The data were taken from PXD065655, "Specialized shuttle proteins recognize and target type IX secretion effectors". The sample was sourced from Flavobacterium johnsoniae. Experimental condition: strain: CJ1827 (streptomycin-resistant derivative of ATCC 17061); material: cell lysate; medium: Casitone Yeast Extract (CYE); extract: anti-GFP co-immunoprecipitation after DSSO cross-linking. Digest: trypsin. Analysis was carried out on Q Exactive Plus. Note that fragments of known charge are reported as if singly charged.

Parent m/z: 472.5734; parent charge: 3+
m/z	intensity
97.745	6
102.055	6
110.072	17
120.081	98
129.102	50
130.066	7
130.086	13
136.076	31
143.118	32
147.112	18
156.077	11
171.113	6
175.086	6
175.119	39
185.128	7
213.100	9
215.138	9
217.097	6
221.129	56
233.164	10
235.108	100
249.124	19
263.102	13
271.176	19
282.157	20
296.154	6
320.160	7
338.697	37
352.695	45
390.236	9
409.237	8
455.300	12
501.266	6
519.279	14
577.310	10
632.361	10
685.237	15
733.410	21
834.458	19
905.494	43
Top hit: DFTFATTLEKDK [99%]
Calculated monoisotopic mass: 1414.6980 Da; Matched intensity: 60%; Bonds covered: 8 of 11; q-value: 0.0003; Taxon: Flavobacterium johnsoniae; Neutral mass: 1414.698 Da; Stretches of unproven order: D1-F2, T3-F4, K10-D11
Ions assigned:
102.055,E immonium
120.081,F immonium
129.102,y1-H2O
130.086,y1-NH3
147.112,y1
215.138,int TL
221.129,int FT-CO
235.108,a2
249.124,int FT
263.102,b2
320.160,int TFA
390.236,y3
501.266,y4-H2O
519.279,y4
577.310,y10++
632.361,y5
733.410,y6
834.458,y7
905.494,y8